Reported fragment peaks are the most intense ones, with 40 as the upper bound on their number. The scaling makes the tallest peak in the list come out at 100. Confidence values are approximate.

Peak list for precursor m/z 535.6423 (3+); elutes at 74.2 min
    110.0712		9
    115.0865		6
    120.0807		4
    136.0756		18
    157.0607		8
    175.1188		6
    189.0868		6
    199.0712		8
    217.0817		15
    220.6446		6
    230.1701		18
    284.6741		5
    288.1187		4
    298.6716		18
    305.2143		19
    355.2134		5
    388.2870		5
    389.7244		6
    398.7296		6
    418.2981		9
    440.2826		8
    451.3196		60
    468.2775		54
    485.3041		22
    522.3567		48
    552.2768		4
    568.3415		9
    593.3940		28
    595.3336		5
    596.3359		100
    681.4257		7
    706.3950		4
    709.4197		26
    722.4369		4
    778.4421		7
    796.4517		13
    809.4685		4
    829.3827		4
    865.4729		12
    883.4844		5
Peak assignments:
y1 +K(tmtpro): 451.3196
y2 +A: 522.3567
y3 +A: 593.3940
y4 +E: 722.4369
y5 +S: 809.4685
b1 +(tmtpro)-Y: 468.2775
b2 +Q: 596.3359
b3 +L: 709.4197
b4 +S: 796.4517
b5 +S: 883.4844
b4-H2O: 778.4421
b5-H2O: 865.4729
a1: 440.2826
a2: 568.3415
a3: 681.4257
internal SE-CO: 189.0868
internal SE-H2O: 199.0712
internal SE: 217.0817
internal SEA: 288.1187
Y immonium: 136.0756
cleaved tag: 305.2143
Candidate: (tmtpro)-YQLSSEAAK(tmtpro)
Certainty: 99%
Calculated monoisotopic mass: 1603.9067 Da; Precursor error: -1.0 ppm; Share of listed intensity explained: 75%; Cleavages seen: 8 of 8; Source protein: Vacuolar protein sorting-associated protein 45 (VPS45, Q9NRW7); Organism: Homo sapiens; Order not shown by the fragments: none

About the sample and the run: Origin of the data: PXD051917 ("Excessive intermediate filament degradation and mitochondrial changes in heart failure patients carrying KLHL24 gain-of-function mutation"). The sample comes from Homo sapiens. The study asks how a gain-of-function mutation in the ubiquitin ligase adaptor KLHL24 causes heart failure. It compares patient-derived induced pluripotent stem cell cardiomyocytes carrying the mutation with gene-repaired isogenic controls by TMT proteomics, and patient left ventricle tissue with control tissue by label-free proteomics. Peptides were produced with trypsin as the protease. Instrument and fragmentation method: Orbitrap Exploris 480, HCD.